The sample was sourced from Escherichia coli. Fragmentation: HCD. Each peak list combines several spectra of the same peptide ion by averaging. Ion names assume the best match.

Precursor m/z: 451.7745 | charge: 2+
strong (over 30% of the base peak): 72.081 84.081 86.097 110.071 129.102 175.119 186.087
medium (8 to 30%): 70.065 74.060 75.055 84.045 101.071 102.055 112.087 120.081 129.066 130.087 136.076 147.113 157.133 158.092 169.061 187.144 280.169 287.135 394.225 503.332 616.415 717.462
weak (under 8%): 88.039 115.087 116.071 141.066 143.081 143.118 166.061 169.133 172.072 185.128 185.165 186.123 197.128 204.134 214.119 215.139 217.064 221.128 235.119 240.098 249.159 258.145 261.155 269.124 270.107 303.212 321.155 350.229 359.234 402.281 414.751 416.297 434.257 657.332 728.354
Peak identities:
m/z 175.119: y_1 +R
m/z 303.212: y_2 +K
m/z 416.297: y_3 +L
m/z 503.332: y_4 +S
m/z 616.415: y_5 +L
m/z 717.462: y_6 +T
m/z 359.234: y_6^2+
m/z 186.087: b_2 +GQ
m/z 287.135: b_3 +T
m/z 350.229: y_6-H2O^2+
m/z 414.751: y_7-NH3^2+
m/z 169.061: b_2-NH3
m/z 269.124: b_3-H2O
m/z 270.107: b_3-NH3
m/z 158.092: a_2
m/z 74.060: immonium T
m/z 84.045: immonium Q-NH3
m/z 84.081: immonium K-NH3
m/z 86.097: immonium L/I
m/z 101.071: immonium Q
m/z 112.087: immonium R-NH3
Potential peptides:
1. GQTLSLKR (near certain, 99%)
Mods: none
Formula: C38H71N13O12
Monoisotopic mass: 901.5345 Da
Source protein: Oligopeptide transport system permease protein OppC (oppC, P0AFH6)
Protein positions: 185-192
Organism: Escherichia coli